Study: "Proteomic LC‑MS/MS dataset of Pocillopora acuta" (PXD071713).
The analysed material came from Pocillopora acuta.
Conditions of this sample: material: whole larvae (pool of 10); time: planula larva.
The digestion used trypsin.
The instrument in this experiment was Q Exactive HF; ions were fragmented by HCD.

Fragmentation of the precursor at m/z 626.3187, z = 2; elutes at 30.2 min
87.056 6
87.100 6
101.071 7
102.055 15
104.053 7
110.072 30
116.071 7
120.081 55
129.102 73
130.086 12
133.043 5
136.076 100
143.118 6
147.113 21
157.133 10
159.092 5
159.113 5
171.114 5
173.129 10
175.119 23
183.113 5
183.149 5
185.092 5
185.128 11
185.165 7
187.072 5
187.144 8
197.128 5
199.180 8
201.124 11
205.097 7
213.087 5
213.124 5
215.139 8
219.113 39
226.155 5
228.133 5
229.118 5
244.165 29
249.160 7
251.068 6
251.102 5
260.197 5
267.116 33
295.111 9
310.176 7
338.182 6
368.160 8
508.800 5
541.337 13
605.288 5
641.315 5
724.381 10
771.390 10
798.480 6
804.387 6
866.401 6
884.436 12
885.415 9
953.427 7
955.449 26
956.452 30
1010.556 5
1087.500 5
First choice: FGYLDDPTVPK (almost certain)
Modifications: none
Backbone bonds with an ion: 6 of 10
Residues whose order the peaks leave open: F1-G2, P7-V9
Assignments:
m/z 147.11: y1
m/z 244.17: y2
m/z 541.34: y5
m/z 771.39: y7
m/z 205.10: b2
m/z 368.16: b3
m/z 129.10: y1-H2O
m/z 130.09: y1-NH3
m/z 226.16: y2-H2O
m/z 1087.50: b10-H2O
m/z 120.08: immonium F
m/z 136.08: immonium Y